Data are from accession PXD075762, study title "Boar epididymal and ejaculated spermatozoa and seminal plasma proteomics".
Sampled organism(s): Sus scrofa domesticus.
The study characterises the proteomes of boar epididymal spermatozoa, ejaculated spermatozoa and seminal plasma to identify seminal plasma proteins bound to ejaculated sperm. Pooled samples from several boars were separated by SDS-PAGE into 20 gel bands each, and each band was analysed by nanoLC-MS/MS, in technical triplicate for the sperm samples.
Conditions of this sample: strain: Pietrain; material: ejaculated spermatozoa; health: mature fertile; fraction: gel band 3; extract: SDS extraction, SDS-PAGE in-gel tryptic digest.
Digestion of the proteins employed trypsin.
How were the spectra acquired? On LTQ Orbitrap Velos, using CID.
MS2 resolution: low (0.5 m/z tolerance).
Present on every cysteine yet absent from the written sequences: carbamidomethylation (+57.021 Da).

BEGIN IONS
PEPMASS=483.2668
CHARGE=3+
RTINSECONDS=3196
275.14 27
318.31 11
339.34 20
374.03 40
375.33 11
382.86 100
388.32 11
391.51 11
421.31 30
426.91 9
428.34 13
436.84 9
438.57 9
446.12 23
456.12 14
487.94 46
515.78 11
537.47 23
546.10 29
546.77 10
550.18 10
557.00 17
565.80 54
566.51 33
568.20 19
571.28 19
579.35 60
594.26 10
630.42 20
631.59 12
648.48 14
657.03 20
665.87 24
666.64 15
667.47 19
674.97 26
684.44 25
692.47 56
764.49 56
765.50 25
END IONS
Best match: VW(diox)GVPIPVFHHK
Confidence: 90%
Alternatives: none in contention
Calculated mass: 1446.7772 Da; Precursor mass error: +0.9 ppm; From protein: Isoleucine--tRNA ligase, mitochondrial (IARS2, A0A0B8RZH4); Organism: Sus scrofa; Precursor neutral mass: 1446.779 Da; Residues the ladder does not order: V8-F9, H10-K12
Peak assignments: y6++ = 382.86, b7++ = 391.51, y3+ = 421.31, y8++ = 487.94, y9++ = 537.47, y10++ = 565.80, b5+ = 571.28, y5+ = 667.47, y11++ = 674.97, b6+ = 684.44, y6+ = 764.49, y6+ isotope = 765.50